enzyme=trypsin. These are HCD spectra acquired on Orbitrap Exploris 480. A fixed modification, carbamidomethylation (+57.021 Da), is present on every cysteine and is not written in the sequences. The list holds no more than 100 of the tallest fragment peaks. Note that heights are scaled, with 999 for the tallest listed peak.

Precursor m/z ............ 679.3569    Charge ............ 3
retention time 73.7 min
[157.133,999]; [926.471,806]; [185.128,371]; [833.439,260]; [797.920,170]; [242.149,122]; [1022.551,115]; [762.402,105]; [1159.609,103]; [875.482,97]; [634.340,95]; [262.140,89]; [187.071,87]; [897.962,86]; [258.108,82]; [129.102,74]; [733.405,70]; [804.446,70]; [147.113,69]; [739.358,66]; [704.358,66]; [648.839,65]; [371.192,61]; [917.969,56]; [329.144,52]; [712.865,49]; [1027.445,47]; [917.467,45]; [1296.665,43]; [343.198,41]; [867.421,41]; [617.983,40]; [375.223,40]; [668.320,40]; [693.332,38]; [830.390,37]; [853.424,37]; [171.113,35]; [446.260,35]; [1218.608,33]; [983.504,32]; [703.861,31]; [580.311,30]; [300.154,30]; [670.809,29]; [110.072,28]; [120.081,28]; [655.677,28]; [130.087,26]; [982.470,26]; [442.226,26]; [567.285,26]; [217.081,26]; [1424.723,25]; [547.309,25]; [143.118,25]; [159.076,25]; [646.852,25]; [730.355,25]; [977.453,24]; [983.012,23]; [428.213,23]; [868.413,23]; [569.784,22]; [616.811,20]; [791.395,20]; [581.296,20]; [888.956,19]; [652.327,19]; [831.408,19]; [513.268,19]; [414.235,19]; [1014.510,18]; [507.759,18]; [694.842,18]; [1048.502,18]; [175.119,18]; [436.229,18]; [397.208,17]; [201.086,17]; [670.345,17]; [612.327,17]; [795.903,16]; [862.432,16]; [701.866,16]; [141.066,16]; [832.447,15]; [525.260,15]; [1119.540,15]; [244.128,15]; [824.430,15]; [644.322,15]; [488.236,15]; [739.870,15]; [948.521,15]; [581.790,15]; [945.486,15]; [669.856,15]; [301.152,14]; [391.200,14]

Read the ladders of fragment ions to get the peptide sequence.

Precursor m/z = 679.3569, charge = 3+, neutral mass = 2035.049 Da.

With water plus a proton (19.018) as the starting point, the y ladder from the C-terminus reads:
y1 147.113: +128.095 = K
y2 262.140: +115.027 = D
y3 375.223: +113.083 = L/I
y4 446.260: +71.037 = A
y5 547.309: +101.049 = T
y6 634.340: +87.031 = S
y7 733.405: +99.065 = V
y8 804.446: +71.041 = A
y9 875.482: +71.036 = A
y10 1022.551: +147.069 = F
y11 1159.609: +137.058 = H
y12 1296.665: +137.056 = H
y13 1424.723: +128.058 = Q
Difference between MH+ and the last y ion: 611.33 = an unread stretch

b-ion ladder, read starting at the N-terminus, from a single proton (1.007):
b2 185.128: +184.121 = a gap, perhaps A + L/I
b3 242.149: +57.021 = G
b4 371.192: +129.043 = E
b5 442.226: +71.034 = A
b6 513.268: +71.042 = A
b 1014.510: +501.242 = an unread stretch

The complement of y 1424.723 lies 99.07 from b 513.268: V

Result: (184.121 Da)GEAAVQHHFAAVSTALDK, incomplete where a mass is shown. L is written for L/I.

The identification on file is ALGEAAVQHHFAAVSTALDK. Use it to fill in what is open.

AL accounts for the 184.121 gap (calc. 184.121).
Whole peptide: calculated 2035.049 Da, measured 2035.049.

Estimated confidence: very high
Peak annotations: 110.072 is imm H | 120.081 is imm F | 129.102 is y1-H2O | 130.087 is y1-NH3 | 143.118 is internal-LG-CO | 147.113 is y1 | 157.133 is a2 | 159.076 is internal-GE-CO | 171.113 is internal-LG | 185.128 is b2 | 187.071 is internal-GE | 201.086 is internal-EA | 242.149 is b3 | 244.128 is y2-H2O | 258.108 is internal-GEA | 262.140 is y2 | 300.154 is internal-LGE | 329.144 is internal-GEAA | 343.198 is a4 | 371.192 is b4 | 375.223 is y3 | 414.235 is a5 | 442.226 is b5 | 446.260 is y4 | 507.759 is b10 2+ | 513.268 is b6 | 547.309 is y5 | 580.311 is y11 2+ | 581.296 is b11 2+ | 616.811 is b12 2+ | 617.983 is y18 3+ | 634.340 is y6 | 648.839 is y12 2+ | 652.327 is b13 2+ | 655.677 is y19 3+ | 701.866 is b14 2+ | 703.861 is y13-H2O 2+ | 704.358 is y13-NH3 2+ | 712.865 is y13 2+ | 733.405 is y7 | 762.402 is y14 2+ | 795.903 is b16 2+ | 797.920 is y15 2+ | 804.446 is y8 | 824.430 is y16-H2O 2+ | 833.439 is y16 2+ | 875.482 is y9 | 888.956 is y17-H2O 2+ | 897.962 is y17 2+ | 917.467 is y18-H2O 2+ | 917.969 is y18-H2O 2+ M+1 | 926.471 is y18 2+ | 945.486 is b19 2+ | 983.012 is y19 2+ | 1014.510 is b10 | 1022.551 is y10 | 1159.609 is y11 | 1296.665 is y12 | 1424.723 is y13
Apparently also in the isolation window: TDICQATMNFR/2 at m/z 678.81, with 175.119 is y1 | 217.081 is b2 | 436.229 is y3 | 668.320 is y5 | 739.358 is y6 | 1027.445 is y8